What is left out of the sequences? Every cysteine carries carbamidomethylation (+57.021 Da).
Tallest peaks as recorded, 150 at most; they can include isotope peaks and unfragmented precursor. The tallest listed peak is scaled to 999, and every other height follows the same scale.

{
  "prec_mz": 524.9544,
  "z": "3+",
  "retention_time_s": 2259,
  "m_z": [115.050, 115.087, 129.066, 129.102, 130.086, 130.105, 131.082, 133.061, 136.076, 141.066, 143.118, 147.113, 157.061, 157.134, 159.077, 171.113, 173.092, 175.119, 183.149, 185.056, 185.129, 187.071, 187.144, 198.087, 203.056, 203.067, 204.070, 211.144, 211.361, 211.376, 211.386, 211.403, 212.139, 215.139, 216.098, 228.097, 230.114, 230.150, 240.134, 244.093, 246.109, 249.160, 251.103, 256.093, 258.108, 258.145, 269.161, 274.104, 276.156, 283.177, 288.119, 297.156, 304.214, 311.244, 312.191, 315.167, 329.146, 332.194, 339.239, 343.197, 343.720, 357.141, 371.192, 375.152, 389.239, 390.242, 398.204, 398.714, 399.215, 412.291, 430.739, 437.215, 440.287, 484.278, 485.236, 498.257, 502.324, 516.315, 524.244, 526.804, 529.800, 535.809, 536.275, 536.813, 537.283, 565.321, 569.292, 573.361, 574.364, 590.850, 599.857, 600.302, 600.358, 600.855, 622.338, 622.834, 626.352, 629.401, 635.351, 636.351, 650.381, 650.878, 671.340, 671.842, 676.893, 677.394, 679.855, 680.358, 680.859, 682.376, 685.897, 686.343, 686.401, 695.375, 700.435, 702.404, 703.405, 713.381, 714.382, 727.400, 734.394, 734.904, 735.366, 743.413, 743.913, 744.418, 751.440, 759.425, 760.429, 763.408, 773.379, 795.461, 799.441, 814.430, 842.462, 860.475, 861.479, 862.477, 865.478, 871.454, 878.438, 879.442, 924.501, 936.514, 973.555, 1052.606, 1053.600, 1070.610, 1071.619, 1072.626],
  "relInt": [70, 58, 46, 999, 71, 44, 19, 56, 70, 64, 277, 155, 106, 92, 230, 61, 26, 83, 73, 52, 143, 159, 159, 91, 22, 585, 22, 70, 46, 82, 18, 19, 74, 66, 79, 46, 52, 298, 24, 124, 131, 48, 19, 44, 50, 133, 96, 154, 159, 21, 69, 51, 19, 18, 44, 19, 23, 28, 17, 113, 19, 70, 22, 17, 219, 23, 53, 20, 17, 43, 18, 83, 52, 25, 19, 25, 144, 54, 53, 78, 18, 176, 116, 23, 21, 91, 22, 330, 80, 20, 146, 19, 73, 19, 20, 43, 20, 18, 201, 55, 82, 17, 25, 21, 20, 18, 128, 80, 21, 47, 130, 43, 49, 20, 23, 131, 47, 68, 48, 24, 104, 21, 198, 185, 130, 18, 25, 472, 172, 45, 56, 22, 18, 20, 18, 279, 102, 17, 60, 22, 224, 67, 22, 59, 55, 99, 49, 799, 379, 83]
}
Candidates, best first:
- SN[Deamidated]ATKPLTGEALLEK (0.99)
Formula: C68H117N17O25
Error: +0.5 ppm
Intensity explained: 70%
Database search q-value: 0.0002
Neutral mass: 1571.841 Da
Residues whose order the peaks leave open: none
Peak labels:
- y1, 147.113
- y2, 276.156
- y3, 389.239
- y4, 502.324
- y5, 573.361
- y6, 702.404
- y7, 759.425
- y8, 860.475
- y8++, 430.739
- y9, 973.555
- y10, 1070.610
- y10++, 535.809
- y11++, 599.857
- y12++, 650.381
- y13++, 685.897
- y14++, 743.413
- b2, 203.067
- b3, 274.104
- b4, 375.152
- b6, 600.302
- b7, 713.381
- b8, 814.430
- b9, 871.454
- b11++, 536.275
- y1-H2O, 129.102
- y1-NH3, 130.086
- y2-H2O, 258.145
- y8-H2O, 842.462
- y10-H2O, 1052.606
- y10-H2O++, 526.804
- y11-H2O++, 590.850
- y13-H2O++, 676.893
- b2-H2O, 185.056
- b3-H2O, 256.093
- b4-H2O, 357.141
- b5-H2O, 485.236
- b7-H2O, 695.375
- b8-H2O++, 398.714
- a3, 246.109
- int TG-CO, 131.082
- int TG-H2O, 141.066
- int AL-CO, 157.134
- int TG, 159.077
- int AT, 173.092
- int PL-CO, 183.149
- int AL, 185.129
- int N[Deamidated]A, 187.071
- int LT-CO, 187.144
- int PL, 211.144
- int TK-H2O, 212.139
- int LT, 215.139
- int TK, 230.150
- int GEA, 258.108
- int N[Deamidated]AT, 288.119
- int PLT, 312.191
- int KPL, 339.239
- int GEAL, 371.192
- int TKPL, 440.287
- int PLTGE, 498.257
- int PLTGEA, 569.292
- y1-H2O M+1, 130.105
- b2 M+1, 204.070
- y3 M+1, 390.242
- b8-H2O++ M+1, 399.215
- y5 M+1, 574.364
- y11++ M+1, 600.358
- y11++ M+2, 600.855
- y12++ M+1, 650.878
- y13-H2O++ M+1, 677.394
- y13++ M+1, 686.401
- y6 M+1, 703.405
- b7 M+1, 714.382
- y14++ M+1, 743.913
- y14++ M+2, 744.418
- y7 M+1, 760.429
- y8 M+1, 861.479
- y8 M+2, 862.477
- y10 M+1, 1071.619
- y10 M+2, 1072.626

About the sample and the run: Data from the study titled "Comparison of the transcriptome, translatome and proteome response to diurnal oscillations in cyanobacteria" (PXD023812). The biological material was derived from Synechocystis sp. PCC 6803 substr. GT-I. Sample conditions: strain: PCC 6803 substrain GT-I; material: cells; medium: BG-11; setting: turbidostat photobioreactor, artificial day-night light regime, 7% CO2. Digestion enzyme: trypsin. The instrument in this experiment was Q Exactive HF; ions were fragmented by HCD.